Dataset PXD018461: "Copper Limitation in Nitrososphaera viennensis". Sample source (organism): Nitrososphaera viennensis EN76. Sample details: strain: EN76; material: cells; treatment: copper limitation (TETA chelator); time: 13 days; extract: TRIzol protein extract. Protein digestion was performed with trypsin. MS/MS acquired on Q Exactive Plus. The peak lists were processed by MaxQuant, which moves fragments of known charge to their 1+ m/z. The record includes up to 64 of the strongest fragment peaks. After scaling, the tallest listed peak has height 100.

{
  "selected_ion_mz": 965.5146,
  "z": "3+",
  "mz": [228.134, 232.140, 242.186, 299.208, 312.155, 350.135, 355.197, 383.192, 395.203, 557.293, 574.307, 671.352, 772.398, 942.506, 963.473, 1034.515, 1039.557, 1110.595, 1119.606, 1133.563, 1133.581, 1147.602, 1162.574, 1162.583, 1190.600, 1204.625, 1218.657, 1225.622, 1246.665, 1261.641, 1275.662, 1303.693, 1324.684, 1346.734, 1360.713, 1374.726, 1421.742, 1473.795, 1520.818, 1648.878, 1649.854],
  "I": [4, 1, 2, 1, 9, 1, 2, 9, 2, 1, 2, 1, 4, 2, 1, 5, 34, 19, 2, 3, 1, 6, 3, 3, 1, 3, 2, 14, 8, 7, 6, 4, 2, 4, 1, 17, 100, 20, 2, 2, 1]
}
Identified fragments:
| m/z | ion |
|---|---|
| 1421.74 | y13 |
| 1039.56 | y9 |
| 1473.80 | b14 |
| 1110.60 | y10 |
| 1374.73 | b13 |
| 1225.62 | y11 |
| 383.19 | internal PVDA |
| 312.16 | internal PVD |
| 1246.67 | b11 |
| 1147.60 | b10 |
| 1034.52 | b9 |
| 1346.73 | a13 |
| 1303.69 | b12 |
| 772.40 | y6 |
| 228.13 | internal VGA |
| 1119.61 | a10 |
| 242.19 | b2 |
| 1324.68 | y12 |
| 942.51 | y8 |
| 574.31 | b10²⁺ |
| 395.20 | y3 |
| 1648.88 | y16 |
| 1520.82 | y14 |
| 557.29 | b5 |
| 1360.71 | b26²⁺ |
| 963.47 | b8 |
| 350.14 | internal DYA |
| 671.35 | y5 |
| 232.14 | y2 |
Possible identities:
  LKAEDKDYAIVGAVPVDAPGITYIYGR: 99%
Molecular formula: C133H208N32O40
Calculated mass: 2893.5226 Da
Error: -0.2 ppm
Explained intensity: 90%
Backbone bonds with an ion: 19 of 26
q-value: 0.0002
Protein match: 4-hydroxybutyryl-CoA dehydratase (NVIE_017160, A0A060HL93)
Location: 205-231
Protein's organism: Nitrososphaera viennensis